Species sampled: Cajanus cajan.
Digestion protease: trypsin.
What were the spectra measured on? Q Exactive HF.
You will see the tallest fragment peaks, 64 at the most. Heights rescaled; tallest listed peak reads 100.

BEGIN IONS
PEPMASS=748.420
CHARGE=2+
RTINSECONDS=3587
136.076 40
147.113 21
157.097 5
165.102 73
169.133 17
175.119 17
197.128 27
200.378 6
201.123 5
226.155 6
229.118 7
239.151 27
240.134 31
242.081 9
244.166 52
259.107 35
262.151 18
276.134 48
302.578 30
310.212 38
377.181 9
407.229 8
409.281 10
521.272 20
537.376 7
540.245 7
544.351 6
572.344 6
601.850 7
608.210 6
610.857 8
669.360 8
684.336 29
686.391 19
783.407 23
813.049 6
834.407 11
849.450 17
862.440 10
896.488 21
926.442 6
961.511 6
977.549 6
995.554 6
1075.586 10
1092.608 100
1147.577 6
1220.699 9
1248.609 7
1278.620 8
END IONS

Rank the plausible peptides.
FQKPVIVYNYPK (99%)

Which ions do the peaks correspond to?
imm Y = 136.076, y1 = 147.113, internal PV-CO = 169.133, internal PV = 197.128, y2-H2O = 226.155, y2 = 244.166, b2-NH3 = 259.107, b2 = 276.134, internal PVI = 310.212, internal VYN = 377.181, y3 = 407.229, internal PVIV = 409.281, y4 = 521.272, internal VYNY = 540.245, internal PVIVY = 572.344, y10++ = 610.857, y5 = 684.336, internal PVIVYN = 686.391, y6 = 783.407, y7 = 896.488, y8 = 995.554, y9-NH3 = 1075.586, y9 = 1092.608, y10 = 1220.699